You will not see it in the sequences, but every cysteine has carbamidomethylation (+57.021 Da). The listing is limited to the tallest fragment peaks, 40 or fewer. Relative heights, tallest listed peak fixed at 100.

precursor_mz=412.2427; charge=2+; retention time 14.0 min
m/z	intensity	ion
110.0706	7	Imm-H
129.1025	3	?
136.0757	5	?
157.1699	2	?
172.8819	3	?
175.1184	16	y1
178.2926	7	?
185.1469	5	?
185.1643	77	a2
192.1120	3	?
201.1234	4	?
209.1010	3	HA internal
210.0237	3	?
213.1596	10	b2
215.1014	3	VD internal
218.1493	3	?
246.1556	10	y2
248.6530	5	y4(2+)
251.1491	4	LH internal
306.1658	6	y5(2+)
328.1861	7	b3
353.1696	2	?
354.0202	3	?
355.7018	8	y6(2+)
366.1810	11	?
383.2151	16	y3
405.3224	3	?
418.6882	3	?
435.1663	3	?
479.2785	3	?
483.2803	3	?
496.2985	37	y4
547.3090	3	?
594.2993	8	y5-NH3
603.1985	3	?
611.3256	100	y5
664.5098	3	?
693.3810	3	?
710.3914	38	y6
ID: IVDLHAR [99%]
PTMs: none
Molecular formula: C36H62N12O10
Theoretical neutral mass: 822.4712 Da
Matched intensity: 82%
Bonds covered: 6 of 6
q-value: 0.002
Precursor neutral mass: 822.471 Da

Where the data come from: The sample was sourced from Xenopus laevis. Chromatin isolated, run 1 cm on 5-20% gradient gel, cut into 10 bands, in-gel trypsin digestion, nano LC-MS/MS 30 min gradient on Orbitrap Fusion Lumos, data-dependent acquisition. Recorded for this sample: material: egg extract replicating chromatin; fraction: band 06. Digestion: trypsin. These spectra were measured on Orbitrap Fusion Lumos.